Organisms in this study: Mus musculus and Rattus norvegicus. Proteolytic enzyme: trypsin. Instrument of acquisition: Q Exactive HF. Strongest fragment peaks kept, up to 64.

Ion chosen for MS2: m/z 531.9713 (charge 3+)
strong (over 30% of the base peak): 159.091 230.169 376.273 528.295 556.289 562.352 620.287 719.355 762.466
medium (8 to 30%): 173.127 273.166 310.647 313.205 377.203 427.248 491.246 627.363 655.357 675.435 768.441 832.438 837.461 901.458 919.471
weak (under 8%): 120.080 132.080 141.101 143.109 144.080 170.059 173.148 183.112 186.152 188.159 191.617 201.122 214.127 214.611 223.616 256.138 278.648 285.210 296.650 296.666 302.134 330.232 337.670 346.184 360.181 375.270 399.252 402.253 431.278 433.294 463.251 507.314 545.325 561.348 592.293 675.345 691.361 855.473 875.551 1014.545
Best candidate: [+229.1629]-M[+15.9949]NEVISLWK[+229.1629]
Certainty: secure
Modified residues: a TMT 6/10/11-plex tag on the N-terminus, oxidation on M1 and a TMT 6/10/11-plex tag on K9
Elemental formula: C67[13C]8H122N14[15N]2O19S
Error: -5.1 ppm
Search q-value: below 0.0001
Measured neutral mass: 1592.892 Da
Order not fixed by the main ion series: none
Assigned peaks:
ion	m/z
immonium W	159.091
internal IS-CO	173.127
internal IS-H2O	183.112
internal IS	201.122
intact tag	230.169
y2-NH3^2	273.166
y1	376.273
b1	377.203
b2-CH4SO	427.248
a2	463.251
b2	491.246
y2-NH3	545.325
b3-CH4SO	556.289
y2	562.352
a3	592.293
b3	620.287
b4-CH4SO	655.357
y3	675.435
a4	691.361
b4	719.355
y4	762.466
b5-CH4SO	768.441
b5	832.438
b6-CH4SO	855.473
y5	875.551
b6-H2O	901.458
b6	919.471
b7-H2O	1014.545